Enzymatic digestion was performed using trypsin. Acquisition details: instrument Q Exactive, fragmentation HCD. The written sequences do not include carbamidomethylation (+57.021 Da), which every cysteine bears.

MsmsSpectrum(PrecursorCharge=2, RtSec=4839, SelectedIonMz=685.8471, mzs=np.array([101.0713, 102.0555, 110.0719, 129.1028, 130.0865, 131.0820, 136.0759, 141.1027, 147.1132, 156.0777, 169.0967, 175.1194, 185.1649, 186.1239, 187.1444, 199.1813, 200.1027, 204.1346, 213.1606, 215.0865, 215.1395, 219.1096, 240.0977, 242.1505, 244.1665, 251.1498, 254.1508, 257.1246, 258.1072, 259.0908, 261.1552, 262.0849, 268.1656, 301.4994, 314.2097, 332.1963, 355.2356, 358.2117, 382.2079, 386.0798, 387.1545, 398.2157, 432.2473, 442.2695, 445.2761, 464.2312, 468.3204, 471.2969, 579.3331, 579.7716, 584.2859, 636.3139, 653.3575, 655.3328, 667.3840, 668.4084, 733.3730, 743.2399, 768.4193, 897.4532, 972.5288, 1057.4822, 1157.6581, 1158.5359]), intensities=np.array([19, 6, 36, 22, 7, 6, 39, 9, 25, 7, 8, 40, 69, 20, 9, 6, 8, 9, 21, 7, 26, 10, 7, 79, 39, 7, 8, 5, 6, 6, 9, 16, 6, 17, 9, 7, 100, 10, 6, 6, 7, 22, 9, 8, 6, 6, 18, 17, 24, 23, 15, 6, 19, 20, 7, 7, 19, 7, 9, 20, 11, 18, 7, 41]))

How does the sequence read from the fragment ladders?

Precursor record: m/z 685.8471 | charge 2+ | neutral mass 1369.680 Da.

The y ladder begins at 19.018 (water plus a proton) and is read from the C-terminus:
y1 147.1132: +128.0954 = K
y2 261.1552: +114.0420 = N
y3 398.2157: +137.0605 = H
y4 584.2859: +186.0702 = W
y5 655.3328: +71.0469 = A
y6 768.4193: +113.0865 = L/I
y7 897.4532: +129.0339 = E
y8 1057.4822: +160.0290 = C(+57.02)
y9 1158.5359: +101.0537 = T
Beyond the last y ion, up to the whole peptide (MH+): 212.15 = maybe L/I + V; order not shown

Reading the b ions from the N-terminus, with a proton (1.007) as the start:
b2 213.1606: +212.1533 = maybe L/I + V; order not shown
b3 314.2097: +101.0491 = T

That gives [212.1533]TCELAWHNK; these steps do not settle the rest. L = Leu or Ile.

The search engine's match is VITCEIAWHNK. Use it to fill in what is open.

212.1533 = VI (calculated 212.152)
Total: 1369.681 Da calculated, 1369.680 Da from the precursor.

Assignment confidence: confident
Fragment ions: [(185.1649, "a2+"), (1158.5359, "y9+"), (110.0719, "immonium H"), (147.1132, "y1+"), (579.7716, "y9++"), (398.2157, "y3+"), (129.1028, "y1-H2O+"), (213.1606, "b2+"), (655.3328, "y5+"), (897.4532, "y7+"), (1057.4822, "y8+"), (584.2859, "y4+"), (261.1552, "y2+"), (314.2097, "b3+"), (768.4193, "y6+"), (130.0865, "y1-NH3+"), (636.3139, "y10++"), (102.0555, "immonium E")]